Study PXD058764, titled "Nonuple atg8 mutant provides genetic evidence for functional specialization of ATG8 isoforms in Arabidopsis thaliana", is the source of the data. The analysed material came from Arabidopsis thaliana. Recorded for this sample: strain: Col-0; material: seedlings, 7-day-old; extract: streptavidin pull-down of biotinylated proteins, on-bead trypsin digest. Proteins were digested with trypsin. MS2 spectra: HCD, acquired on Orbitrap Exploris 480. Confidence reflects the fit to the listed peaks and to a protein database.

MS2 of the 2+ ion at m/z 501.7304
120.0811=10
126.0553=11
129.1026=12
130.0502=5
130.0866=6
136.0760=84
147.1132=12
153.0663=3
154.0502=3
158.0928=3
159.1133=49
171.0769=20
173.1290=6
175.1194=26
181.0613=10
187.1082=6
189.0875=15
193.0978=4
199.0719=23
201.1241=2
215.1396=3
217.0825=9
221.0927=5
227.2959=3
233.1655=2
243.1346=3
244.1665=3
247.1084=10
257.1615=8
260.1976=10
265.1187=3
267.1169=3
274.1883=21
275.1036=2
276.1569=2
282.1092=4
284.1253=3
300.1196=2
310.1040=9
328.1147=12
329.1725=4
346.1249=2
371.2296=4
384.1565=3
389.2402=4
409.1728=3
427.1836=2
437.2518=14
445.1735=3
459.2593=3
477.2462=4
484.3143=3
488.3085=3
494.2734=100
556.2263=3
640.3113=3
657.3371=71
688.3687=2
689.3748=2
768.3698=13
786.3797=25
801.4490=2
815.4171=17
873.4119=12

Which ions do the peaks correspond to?
175.1194: y1; 274.1883: y2; 437.2518: y3; 494.2734: y4; 657.3371: y5; 329.1725: y5^2+; 786.3797: y6; 873.4119: y7; 217.0825: b2; 346.1249: b3; 158.0928: y1-NH3; 257.1615: y2-NH3; 477.2462: y4-NH3; 640.3113: y5-NH3; 768.3698: y6-H2O; 199.0719: b2-H2O; 328.1147: b3-H2O; 189.0875: a2; 193.0978: int(YG-CO); 221.0927: int(YG); 384.1565: int(YGY); 136.0760: Imm-Y

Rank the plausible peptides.
ESEYGYVR, confident, 99%

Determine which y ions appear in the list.
y1, y2, y3, y4, y5, y6 and y7.

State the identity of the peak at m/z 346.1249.
m/z 346.1249 is due to b3, that is, the first 3 residues (ESE), charge 1+.

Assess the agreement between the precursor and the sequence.
m/z calculated: 501.7300. Resulting error: +0.8 ppm.